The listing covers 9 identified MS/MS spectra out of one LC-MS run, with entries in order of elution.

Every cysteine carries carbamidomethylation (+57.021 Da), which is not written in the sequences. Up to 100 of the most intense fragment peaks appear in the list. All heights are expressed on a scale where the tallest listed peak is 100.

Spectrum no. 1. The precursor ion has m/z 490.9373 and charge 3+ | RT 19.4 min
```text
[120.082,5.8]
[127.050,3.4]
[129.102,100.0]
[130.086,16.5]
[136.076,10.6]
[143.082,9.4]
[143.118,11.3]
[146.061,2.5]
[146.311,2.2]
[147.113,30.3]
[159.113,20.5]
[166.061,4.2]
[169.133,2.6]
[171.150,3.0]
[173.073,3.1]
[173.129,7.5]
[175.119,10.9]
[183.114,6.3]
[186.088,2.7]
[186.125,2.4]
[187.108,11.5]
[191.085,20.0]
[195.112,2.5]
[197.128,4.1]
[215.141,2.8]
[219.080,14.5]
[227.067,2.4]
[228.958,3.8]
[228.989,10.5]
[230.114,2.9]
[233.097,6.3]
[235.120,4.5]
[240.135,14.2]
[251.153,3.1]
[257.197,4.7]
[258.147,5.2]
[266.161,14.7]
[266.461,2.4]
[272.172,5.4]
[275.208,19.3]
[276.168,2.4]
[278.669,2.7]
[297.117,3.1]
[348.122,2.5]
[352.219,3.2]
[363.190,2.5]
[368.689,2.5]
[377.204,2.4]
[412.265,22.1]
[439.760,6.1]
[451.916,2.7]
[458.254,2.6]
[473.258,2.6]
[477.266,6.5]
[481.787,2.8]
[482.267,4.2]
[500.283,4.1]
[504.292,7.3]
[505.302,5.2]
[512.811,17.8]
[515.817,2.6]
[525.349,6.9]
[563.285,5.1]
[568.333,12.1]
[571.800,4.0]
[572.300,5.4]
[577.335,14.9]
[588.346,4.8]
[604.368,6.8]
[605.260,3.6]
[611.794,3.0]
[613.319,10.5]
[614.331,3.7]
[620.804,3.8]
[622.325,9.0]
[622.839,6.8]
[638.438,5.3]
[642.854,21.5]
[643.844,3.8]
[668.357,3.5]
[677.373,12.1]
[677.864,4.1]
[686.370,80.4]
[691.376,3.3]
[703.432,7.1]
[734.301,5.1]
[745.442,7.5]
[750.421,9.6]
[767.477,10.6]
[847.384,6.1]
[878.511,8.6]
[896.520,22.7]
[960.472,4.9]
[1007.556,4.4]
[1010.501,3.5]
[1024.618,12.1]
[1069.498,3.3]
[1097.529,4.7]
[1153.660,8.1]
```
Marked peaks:
m/z 129.10: y1-H2O
m/z 130.09: y1-NH3
m/z 147.11: y1
m/z 159.11: a2
m/z 187.11: b2
m/z 191.09: int SM-CO
m/z 219.08: int SM
m/z 240.14: int EK-H2O
m/z 251.15: int IH
m/z 257.20: y2-H2O
m/z 258.15: int EK
m/z 266.16: int HK
m/z 275.21: y2
m/z 348.12: int SME
m/z 412.27: y3
m/z 439.76: y7-H2O++
m/z 512.81: y8++
m/z 525.35: y4
m/z 568.33: y9-H2O++
m/z 577.34: y9++
m/z 638.44: y5
m/z 642.85: y10++
m/z 686.37: y11++
m/z 767.48: y6
m/z 878.51: y7-H2O
m/z 896.52: y7
m/z 1024.62: y8
m/z 1153.66: y9
Candidate: VSMEKEELIHKK, 99%
PTMs: none

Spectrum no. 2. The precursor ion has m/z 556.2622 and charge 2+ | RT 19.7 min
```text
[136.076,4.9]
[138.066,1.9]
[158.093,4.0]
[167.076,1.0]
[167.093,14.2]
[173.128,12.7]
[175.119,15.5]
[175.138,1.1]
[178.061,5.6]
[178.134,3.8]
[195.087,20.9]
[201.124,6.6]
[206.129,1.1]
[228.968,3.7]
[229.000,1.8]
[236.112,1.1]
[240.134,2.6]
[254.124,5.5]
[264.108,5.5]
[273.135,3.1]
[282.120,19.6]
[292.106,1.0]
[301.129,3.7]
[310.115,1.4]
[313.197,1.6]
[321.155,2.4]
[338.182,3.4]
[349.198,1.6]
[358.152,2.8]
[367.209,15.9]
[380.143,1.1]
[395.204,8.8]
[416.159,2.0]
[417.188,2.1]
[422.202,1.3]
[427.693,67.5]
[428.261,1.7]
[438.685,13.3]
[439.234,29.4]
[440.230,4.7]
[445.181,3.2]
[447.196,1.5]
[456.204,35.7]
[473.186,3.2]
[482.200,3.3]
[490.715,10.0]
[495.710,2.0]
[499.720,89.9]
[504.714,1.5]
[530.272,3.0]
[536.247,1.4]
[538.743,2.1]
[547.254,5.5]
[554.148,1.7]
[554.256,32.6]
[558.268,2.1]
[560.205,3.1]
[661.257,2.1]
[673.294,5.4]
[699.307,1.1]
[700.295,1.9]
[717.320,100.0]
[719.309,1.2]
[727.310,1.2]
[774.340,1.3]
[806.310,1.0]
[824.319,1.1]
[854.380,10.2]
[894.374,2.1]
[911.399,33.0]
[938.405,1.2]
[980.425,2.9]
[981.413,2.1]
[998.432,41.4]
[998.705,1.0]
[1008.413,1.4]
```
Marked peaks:
m/z 136.08: imm(Y)
m/z 158.09: y1-NH3
m/z 167.09: int GH-CO
m/z 173.13: a2
m/z 175.12: y1
m/z 195.09: int GH
m/z 201.12: b2
m/z 240.13: b3-H2O
m/z 264.11: int SGH-H2O
m/z 273.14: int HY-CO
m/z 282.12: int SGH
m/z 301.13: int HY
m/z 321.16: y2-NH3
m/z 338.18: y2
m/z 358.15: int GHY
m/z 367.21: a4
m/z 380.14: int YDT
m/z 395.20: b4
m/z 416.16: int HYD
m/z 422.20: y3-NH3
m/z 427.69: y6++
m/z 439.23: y3
m/z 445.18: int SGHY
m/z 447.20: y7-H2O++
m/z 456.20: y7++
m/z 490.72: y8-H2O++
m/z 499.72: y8++
m/z 530.27: a5
m/z 536.25: y4-H2O
m/z 547.25: precursor-H2O++
m/z 554.26: y4
m/z 558.27: b5
m/z 673.29: b6
m/z 699.31: y5-H2O
m/z 700.30: y5-NH3
m/z 717.32: y5
m/z 774.34: b7
m/z 854.38: y6
m/z 894.37: y7-NH3
m/z 911.40: y7
m/z 980.43: y8-H2O
m/z 981.41: y8-NH3
m/z 998.43: y8
Candidate: ISGHYDTYR, 99%
PTMs: none

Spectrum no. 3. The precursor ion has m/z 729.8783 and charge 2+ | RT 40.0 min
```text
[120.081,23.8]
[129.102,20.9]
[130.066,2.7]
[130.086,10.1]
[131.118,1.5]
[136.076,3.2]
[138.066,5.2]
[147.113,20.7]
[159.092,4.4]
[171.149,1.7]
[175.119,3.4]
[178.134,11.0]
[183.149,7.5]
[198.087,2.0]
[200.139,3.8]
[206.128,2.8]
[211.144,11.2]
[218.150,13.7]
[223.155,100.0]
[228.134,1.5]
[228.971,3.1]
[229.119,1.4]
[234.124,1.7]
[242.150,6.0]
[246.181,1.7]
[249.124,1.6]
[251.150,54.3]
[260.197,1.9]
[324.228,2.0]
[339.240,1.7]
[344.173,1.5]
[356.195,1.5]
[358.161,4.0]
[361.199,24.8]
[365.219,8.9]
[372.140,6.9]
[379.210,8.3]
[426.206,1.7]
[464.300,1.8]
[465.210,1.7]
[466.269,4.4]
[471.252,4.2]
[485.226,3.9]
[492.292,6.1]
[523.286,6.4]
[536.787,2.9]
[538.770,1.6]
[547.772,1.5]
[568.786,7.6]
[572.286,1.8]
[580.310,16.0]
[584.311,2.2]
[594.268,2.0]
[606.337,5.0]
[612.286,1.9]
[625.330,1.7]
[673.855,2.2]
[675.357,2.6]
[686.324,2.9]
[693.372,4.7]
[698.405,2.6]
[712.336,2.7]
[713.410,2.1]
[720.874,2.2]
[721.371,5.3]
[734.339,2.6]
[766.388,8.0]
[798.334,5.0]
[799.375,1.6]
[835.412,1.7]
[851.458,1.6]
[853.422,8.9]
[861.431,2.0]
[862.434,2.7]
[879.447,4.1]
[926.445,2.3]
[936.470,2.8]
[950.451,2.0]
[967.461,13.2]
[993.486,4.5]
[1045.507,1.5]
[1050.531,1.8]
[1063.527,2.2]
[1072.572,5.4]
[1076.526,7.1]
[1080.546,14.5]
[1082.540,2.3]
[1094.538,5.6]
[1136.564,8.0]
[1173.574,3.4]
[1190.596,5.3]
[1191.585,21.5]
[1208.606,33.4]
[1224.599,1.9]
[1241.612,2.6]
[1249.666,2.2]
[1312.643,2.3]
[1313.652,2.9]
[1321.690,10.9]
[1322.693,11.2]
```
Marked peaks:
m/z 120.08: imm(F)
m/z 129.10: y1-H2O
m/z 130.09: y1-NH3
m/z 147.11: y1
m/z 159.09: imm(W)
m/z 200.14: y2-H2O
m/z 218.15: y2
m/z 223.16: a2
m/z 228.13: int LN
m/z 242.15: int IQ
m/z 249.12: int TF
m/z 251.15: b2
m/z 356.20: int QLN
m/z 361.20: b3-H2O
m/z 365.22: y3
m/z 379.21: b3
m/z 464.30: a4
m/z 466.27: y4
m/z 492.29: b4
m/z 523.29: y5
m/z 538.77: b10-H2O++
m/z 547.77: b10++
m/z 580.31: y6
m/z 606.34: b5
m/z 675.36: b6-H2O
m/z 693.37: b6
m/z 720.87: precursor-H2O++
m/z 721.37: precursor-NH3++
m/z 766.39: y7
m/z 835.41: y8-H2O
m/z 851.46: a7
m/z 853.42: y8
m/z 861.43: b7-H2O
m/z 879.45: b7
m/z 936.47: b8
m/z 967.46: y9
m/z 993.49: b9
m/z 1063.53: y10-NH3
m/z 1076.53: b10-H2O
m/z 1080.55: y10
m/z 1094.54: b10
m/z 1190.60: y11-H2O
m/z 1191.59: y11-NH3
m/z 1208.61: y11
m/z 1241.61: b11
m/z 1312.64: b12
m/z 1313.65: b12 iso1
m/z 1321.69: y12
m/z 1322.69: y12 iso1
Candidate: HIQLNSWGGTFAK, 99%
PTMs: none

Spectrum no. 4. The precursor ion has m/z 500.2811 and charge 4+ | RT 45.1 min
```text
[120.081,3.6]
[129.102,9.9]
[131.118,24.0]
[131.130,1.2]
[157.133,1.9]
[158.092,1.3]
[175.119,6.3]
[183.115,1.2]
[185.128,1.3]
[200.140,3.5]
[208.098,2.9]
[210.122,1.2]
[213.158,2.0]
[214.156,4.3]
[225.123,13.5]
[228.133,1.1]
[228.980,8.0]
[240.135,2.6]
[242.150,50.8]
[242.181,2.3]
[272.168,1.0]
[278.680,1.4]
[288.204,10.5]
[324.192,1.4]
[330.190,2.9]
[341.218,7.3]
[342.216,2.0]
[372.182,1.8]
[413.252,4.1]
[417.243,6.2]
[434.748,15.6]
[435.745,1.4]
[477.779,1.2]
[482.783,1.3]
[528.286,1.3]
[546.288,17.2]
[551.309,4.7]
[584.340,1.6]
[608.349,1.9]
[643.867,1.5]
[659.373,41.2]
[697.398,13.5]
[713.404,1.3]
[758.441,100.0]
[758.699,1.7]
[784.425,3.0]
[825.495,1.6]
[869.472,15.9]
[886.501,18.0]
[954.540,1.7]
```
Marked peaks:
m/z 120.08: imm(F)
m/z 158.09: y1-NH3
m/z 175.12: y1
m/z 272.17: y2
m/z 413.25: y7++
m/z 477.78: y8++
m/z 551.31: y9++
m/z 584.34: b6
m/z 697.40: y6
m/z 784.43: b8
m/z 825.50: y7
m/z 954.54: y8
Candidate: IGKDVAEAIFEKPNITPR, 90%
PTMs: none
Probable co-eluting peptide: IQVLEELR (2+, m/z 500.30): b2 242.15, y2 288.20, b3 341.22, y3 417.24, y4 546.29, y5 659.37, y6 758.44, y7 886.50

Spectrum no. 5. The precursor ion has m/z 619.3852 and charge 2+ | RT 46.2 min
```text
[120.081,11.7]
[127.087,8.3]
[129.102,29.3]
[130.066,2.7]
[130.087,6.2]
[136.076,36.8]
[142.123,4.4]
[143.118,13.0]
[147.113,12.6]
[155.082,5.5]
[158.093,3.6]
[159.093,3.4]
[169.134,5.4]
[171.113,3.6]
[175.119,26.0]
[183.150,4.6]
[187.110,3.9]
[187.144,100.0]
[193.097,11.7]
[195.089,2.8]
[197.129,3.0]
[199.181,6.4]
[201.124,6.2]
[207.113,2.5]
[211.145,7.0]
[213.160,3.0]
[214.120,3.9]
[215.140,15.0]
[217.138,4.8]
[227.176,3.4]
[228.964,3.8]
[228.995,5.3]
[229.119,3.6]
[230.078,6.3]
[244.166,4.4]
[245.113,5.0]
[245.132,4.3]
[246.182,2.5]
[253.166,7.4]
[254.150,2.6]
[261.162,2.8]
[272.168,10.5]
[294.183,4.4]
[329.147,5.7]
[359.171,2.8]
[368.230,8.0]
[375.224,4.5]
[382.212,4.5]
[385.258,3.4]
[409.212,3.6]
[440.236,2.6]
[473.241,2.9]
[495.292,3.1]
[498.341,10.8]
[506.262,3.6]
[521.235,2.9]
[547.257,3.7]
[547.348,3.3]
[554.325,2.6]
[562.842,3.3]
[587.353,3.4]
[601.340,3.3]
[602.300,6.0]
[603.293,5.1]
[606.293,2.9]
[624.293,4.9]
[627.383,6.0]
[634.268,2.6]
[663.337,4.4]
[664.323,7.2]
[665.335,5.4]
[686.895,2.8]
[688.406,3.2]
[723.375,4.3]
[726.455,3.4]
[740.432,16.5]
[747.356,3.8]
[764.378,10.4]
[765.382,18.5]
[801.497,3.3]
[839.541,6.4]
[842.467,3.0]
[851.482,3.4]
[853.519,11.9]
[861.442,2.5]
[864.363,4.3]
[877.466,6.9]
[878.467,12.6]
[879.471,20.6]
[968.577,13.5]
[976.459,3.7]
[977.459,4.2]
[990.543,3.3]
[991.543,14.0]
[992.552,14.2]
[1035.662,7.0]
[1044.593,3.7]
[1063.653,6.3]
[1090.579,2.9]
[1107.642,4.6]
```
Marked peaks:
m/z 158.09: y1-NH3
m/z 175.12: y1
m/z 253.17: b2-NH3
m/z 368.23: y3-NH3
m/z 382.21: b3-NH3
m/z 385.26: y3
m/z 495.29: b4-NH3
m/z 498.34: y4
m/z 554.33: y9-NH3++
m/z 562.84: y9++
m/z 627.38: y5
m/z 726.46: y6
m/z 740.43: b6
m/z 839.54: y7
m/z 853.52: b7
m/z 968.58: y8
m/z 1035.66: a9
m/z 1063.65: b9
m/z 1107.64: y9-NH3
Candidate: IRELVELPLR, 99%
PTMs: none

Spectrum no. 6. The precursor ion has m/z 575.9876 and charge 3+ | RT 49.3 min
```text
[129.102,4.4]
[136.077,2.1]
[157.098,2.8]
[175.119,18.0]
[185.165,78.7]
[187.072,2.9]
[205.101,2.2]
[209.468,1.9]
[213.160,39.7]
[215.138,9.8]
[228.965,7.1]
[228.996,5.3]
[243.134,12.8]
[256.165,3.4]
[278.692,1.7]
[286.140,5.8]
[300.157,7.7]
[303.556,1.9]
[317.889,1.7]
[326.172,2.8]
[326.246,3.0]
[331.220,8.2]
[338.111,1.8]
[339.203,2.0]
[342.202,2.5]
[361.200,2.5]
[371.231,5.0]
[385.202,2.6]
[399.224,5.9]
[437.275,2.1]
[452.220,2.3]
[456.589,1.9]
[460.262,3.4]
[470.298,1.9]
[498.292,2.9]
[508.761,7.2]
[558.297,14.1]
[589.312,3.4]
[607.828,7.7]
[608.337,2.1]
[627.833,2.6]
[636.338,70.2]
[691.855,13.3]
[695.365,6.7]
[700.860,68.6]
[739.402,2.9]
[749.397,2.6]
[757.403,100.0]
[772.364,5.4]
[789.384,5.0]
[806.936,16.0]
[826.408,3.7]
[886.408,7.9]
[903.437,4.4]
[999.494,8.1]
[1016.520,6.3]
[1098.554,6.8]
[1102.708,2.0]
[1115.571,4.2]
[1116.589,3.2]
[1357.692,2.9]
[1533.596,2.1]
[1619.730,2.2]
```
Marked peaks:
m/z 129.10: int GV-CO
m/z 157.10: int GV
m/z 175.12: y1
m/z 185.17: a2
m/z 187.07: int EG
m/z 213.16: b2
m/z 215.14: int IE-CO
m/z 243.13: int IE
m/z 256.17: int GVV
m/z 286.14: int EGV
m/z 300.16: int IEG
m/z 326.25: b3
m/z 331.22: y2
m/z 342.20: int VIE
m/z 399.22: int VIEG
m/z 437.28: b4-H2O
m/z 452.22: y7++
m/z 460.26: y3
m/z 508.76: y8++
m/z 558.30: y9++
m/z 589.31: y4
m/z 607.83: y10++
m/z 627.83: y11-NH3++
m/z 636.34: y11++
m/z 691.86: y12-H2O++
m/z 700.86: y12++
m/z 757.40: y13++
m/z 772.36: y6-NH3
m/z 789.38: y6
m/z 806.94: y14++
m/z 886.41: y7-NH3
m/z 903.44: y7
m/z 999.49: y8-NH3
m/z 1016.52: y8
m/z 1098.55: y9-NH3
m/z 1115.57: y9
Candidate: LVIEGVVLNAEEERR, 99%
PTMs: none

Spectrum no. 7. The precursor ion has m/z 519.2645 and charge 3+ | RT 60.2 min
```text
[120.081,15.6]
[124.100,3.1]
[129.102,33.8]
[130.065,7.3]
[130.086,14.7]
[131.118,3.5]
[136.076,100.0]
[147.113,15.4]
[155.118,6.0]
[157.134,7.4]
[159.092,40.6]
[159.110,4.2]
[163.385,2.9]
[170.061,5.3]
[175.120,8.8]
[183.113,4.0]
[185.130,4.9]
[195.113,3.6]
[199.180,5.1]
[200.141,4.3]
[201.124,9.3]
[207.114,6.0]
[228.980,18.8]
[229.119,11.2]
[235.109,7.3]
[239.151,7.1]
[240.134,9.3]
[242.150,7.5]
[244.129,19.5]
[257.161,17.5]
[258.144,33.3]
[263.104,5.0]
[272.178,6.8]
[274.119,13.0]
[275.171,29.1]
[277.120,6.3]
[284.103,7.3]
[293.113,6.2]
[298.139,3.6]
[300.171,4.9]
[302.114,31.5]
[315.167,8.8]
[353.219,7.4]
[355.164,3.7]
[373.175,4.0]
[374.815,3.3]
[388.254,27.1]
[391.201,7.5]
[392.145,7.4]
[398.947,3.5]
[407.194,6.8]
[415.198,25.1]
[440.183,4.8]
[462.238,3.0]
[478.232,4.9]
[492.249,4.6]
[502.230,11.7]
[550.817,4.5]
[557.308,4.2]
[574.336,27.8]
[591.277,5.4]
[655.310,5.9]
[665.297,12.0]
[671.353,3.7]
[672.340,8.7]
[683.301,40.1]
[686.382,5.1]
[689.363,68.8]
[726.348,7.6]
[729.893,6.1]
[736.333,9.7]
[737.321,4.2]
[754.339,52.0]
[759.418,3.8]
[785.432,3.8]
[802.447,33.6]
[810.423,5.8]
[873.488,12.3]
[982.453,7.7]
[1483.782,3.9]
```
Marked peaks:
m/z 120.08: imm(F)
m/z 129.10: y1-H2O
m/z 130.09: y1-NH3
m/z 136.08: imm(Y)
m/z 147.11: y1
m/z 157.13: int AL-CO
m/z 159.09: imm(W)
m/z 185.13: int AL
m/z 201.12: int LD-CO
m/z 207.11: int YA-CO
m/z 229.12: int LD
m/z 235.11: int YA
m/z 242.15: int LQ
m/z 244.13: b2
m/z 257.16: y2-H2O
m/z 258.14: y2-NH3
m/z 263.10: int DF
m/z 272.18: int WL-CO
m/z 274.12: int DW-CO
m/z 275.17: y2
m/z 277.12: int FE
m/z 293.11: int EY
m/z 300.17: int WL
m/z 302.11: int DW
m/z 388.25: y3
m/z 391.20: b3
m/z 392.15: int DFE
m/z 415.20: int LDW
m/z 440.18: int FEY
m/z 502.23: b4-H2O
m/z 557.31: y4-NH3
m/z 574.34: y4
m/z 655.31: a5
m/z 665.30: b5-H2O
m/z 671.35: y5-H2O
m/z 672.34: y5-NH3
m/z 683.30: b5
m/z 689.36: y5
m/z 726.35: a6
m/z 736.33: b6-H2O
m/z 737.32: b6-NH3
m/z 754.34: b6
m/z 785.43: y6-NH3
m/z 802.45: y6
m/z 873.49: y7
m/z 982.45: b8
Candidate: KDFEYALDWLQK, 99%
PTMs: none

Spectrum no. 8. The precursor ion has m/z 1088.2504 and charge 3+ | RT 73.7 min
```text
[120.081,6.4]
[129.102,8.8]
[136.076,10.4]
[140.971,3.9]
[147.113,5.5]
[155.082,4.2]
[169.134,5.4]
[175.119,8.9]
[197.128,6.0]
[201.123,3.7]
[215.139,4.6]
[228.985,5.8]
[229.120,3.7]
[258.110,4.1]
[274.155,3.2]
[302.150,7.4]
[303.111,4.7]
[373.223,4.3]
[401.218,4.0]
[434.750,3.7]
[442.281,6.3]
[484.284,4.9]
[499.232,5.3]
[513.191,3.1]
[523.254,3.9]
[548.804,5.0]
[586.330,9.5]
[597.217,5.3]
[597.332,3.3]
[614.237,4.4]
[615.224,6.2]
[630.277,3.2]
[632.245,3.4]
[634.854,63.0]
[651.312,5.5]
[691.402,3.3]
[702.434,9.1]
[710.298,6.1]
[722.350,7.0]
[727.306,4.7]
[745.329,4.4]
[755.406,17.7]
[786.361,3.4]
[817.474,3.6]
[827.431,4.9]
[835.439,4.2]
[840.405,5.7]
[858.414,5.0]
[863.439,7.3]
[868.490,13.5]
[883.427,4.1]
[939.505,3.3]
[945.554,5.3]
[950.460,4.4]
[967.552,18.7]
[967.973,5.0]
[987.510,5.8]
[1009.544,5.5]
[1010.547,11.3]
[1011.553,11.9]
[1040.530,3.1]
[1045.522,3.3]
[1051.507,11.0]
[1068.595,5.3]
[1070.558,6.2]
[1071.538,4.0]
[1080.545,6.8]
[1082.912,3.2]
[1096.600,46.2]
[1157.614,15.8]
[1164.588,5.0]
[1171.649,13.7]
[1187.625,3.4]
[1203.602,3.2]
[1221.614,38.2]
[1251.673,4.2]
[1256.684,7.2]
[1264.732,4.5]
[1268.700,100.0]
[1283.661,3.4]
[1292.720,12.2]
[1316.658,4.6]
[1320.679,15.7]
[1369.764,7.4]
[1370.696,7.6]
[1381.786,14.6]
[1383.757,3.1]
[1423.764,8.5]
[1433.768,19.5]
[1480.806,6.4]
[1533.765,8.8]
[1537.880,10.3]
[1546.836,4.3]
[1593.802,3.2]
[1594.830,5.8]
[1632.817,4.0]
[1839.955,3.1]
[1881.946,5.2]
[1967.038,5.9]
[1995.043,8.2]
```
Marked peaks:
m/z 120.08: imm(F)
m/z 155.08: int PG
m/z 169.13: int PV-CO
m/z 175.12: y1
m/z 197.13: int PV
m/z 201.12: int VE-CO
m/z 229.12: int VE
m/z 303.11: int MGN
m/z 434.75: b8++
m/z 442.28: y4
m/z 484.28: b9++
m/z 499.23: int PVMGN
m/z 548.80: b10++
m/z 586.33: y10++
m/z 597.33: b11++
m/z 630.28: int PVMGNM
m/z 634.85: y11++
m/z 691.40: y12++
m/z 702.43: y6
m/z 755.41: b7
m/z 863.44: b16++
m/z 868.49: b8
m/z 883.43: b17-NH3++
m/z 945.55: y8
m/z 967.55: b9
m/z 1096.60: b10
m/z 1171.65: y10
m/z 1251.67: y11-NH3
m/z 1264.73: a12
m/z 1268.70: y11
m/z 1292.72: b12
m/z 1381.79: y12
m/z 1423.76: b13
m/z 1537.88: y14
m/z 1594.83: b15
m/z 1881.95: b18
m/z 1967.04: a19
m/z 1995.04: b19
Candidate: REEIAGVIVEPVMGNMGVIPPEKDFLPGLR, 99%
PTMs: none

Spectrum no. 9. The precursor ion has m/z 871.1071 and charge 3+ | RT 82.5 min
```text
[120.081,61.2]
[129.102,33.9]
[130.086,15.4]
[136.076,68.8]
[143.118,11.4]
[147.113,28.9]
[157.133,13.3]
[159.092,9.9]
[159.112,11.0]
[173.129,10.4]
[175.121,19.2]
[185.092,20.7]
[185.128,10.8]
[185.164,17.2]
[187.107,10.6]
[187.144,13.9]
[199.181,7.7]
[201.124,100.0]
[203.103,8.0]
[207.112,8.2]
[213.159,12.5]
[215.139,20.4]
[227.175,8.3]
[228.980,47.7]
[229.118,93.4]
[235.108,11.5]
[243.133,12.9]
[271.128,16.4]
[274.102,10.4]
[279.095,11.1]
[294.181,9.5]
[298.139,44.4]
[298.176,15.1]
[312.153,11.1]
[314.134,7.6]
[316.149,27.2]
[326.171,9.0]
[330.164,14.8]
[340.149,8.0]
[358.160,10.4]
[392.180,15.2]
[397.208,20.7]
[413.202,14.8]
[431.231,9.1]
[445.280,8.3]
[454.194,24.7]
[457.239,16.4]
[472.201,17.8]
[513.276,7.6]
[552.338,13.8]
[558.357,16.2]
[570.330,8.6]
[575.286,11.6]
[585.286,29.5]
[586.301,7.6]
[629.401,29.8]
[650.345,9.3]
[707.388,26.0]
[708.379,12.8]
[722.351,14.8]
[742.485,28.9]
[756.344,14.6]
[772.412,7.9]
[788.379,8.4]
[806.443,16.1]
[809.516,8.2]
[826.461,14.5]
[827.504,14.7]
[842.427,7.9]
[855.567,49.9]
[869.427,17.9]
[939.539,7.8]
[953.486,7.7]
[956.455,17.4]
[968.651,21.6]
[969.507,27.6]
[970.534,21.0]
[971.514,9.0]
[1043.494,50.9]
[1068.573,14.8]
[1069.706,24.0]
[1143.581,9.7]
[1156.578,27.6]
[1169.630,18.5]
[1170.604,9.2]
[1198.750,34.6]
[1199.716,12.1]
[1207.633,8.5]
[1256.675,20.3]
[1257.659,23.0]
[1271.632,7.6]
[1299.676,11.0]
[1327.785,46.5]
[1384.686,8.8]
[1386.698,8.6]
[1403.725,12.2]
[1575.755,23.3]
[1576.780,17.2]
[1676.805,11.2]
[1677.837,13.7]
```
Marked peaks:
m/z 120.08: imm(F)
m/z 129.10: y1-H2O
m/z 130.09: y1-NH3
m/z 136.08: imm(Y)
m/z 147.11: y1
m/z 201.12: a2
m/z 229.12: b2
m/z 274.10: int TGD
m/z 294.18: y2
m/z 312.15: b3-H2O
m/z 330.16: b3
m/z 392.18: int LYD
m/z 413.20: b4-H2O
m/z 457.24: y3
m/z 513.28: int YVHL
m/z 570.33: y4
m/z 707.39: y5
m/z 788.38: y13++
m/z 806.44: y6
m/z 969.51: y7
m/z 1068.57: y8
m/z 1169.63: y9
m/z 1256.68: y10
m/z 1386.70: y11-NH3
m/z 1403.73: y11
m/z 1575.76: y13
m/z 1676.81: y14
Candidate: VETTLYDLTGDFSTVYVHLYFK, 99%
PTMs: none

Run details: Sample conditions: organism: Metallosphaera javensis; material: whole cells; treatment: none (host monoculture). The digestion used trypsin. The instrument was Orbitrap Exploris 480, and the fragmentation method was HCD.